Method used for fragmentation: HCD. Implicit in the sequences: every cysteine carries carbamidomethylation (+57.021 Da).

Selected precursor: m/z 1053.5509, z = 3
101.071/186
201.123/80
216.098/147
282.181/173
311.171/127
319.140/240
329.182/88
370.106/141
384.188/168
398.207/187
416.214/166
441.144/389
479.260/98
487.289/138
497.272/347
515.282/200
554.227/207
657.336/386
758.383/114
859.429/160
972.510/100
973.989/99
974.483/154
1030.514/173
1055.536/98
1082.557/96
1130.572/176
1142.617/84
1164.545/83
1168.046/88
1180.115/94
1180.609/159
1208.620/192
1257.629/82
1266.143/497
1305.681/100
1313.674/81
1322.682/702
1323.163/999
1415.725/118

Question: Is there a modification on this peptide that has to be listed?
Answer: Negative.

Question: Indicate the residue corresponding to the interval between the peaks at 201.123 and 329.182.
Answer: Gap 128.059: glutamine (Q), residue mass 128.059.

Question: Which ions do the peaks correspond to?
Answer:
319.140,y2 +HY
657.336,y5 +PQL
758.383,y6 +T
859.429,y7 +T
972.510,y8 +L
1142.617,y10 +GL
1305.681,y11 +Y
1030.514,y18^2+
1130.572,y20^2+ +TV
1180.115,y21^2+ +V
1208.620,y22^2+ +G
1266.143,y23^2+ +D
1322.682,y24^2+ +I
1415.725,y26^2+ +SV
201.123,b2 +LS
329.182,b3 +Q
416.214,b4 +S
515.282,b5 +V
1257.629,y23-NH3^2+
1313.674,y24-H2O^2+
311.171,b3-H2O
398.207,b4-H2O
497.272,b5-H2O
487.289,a5
216.098,internal-SQ
101.071,Q immonium
1180.609,y21^2+ 13C

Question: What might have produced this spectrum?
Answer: LSQSVIDGVTVLGGQFHDYGLLTTPQLHY (confidence 0.99)

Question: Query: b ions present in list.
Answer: b2, b3, b4 and b5.

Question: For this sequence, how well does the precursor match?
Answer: The m/z calculates to 1053.5434, so the error is +7.1 ppm.